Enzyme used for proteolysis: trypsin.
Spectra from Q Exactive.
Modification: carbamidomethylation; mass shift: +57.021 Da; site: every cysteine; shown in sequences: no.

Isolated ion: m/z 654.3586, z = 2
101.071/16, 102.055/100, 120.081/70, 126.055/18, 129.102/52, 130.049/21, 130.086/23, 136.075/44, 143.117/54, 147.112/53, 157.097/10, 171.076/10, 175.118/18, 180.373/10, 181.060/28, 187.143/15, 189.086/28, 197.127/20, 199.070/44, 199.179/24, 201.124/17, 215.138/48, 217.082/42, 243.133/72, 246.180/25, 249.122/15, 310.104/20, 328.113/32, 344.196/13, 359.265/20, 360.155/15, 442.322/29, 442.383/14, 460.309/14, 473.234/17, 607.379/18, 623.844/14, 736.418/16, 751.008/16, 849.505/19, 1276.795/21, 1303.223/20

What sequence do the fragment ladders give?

The neutral mass of the precursor (m/z 654.3586, 2+) is 1306.703 Da.

In the y series, reading runs from the C-terminus and begins at water plus a proton (19.018):
y1 147.112: +128.094 = K
y2 246.180: +99.068 = V
y3 359.265: +113.085 = L/I
y4 460.309: +101.044 = T
y5 607.379: +147.070 = F
y6 736.418: +129.039 = E
y7 849.505: +113.087 = L/I
Intact peptide (MH+) less the final y ion: 458.20 = residues left unassigned

Putting the steps together: <458.20>LEFTLVK. This is not a full sequence. Each L may be isoleucine.

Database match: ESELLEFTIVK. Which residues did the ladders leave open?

ESEL accounts for the 458.20 gap (calc. 458.201).
Calculated mass 1306.702 Da; observed 1306.703 Da.

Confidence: 99%
Fragment annotation:
a(1)	102.06
imm. F	120.08
y(1)-H2O	129.10
y(1)-NH3	130.09
y(1)	147.11
TI-CO internal	187.14
a(2)	189.09
TI-H2O internal	197.13
b(2)-H2O	199.07
TI internal	215.14
b(2)	217.08
EL internal	243.13
y(2)	246.18
FT internal	249.12
b(3)-H2O	328.11
y(3)	359.27
y(4)	460.31
y(5)	607.38
y(6)	736.42
y(7)	849.51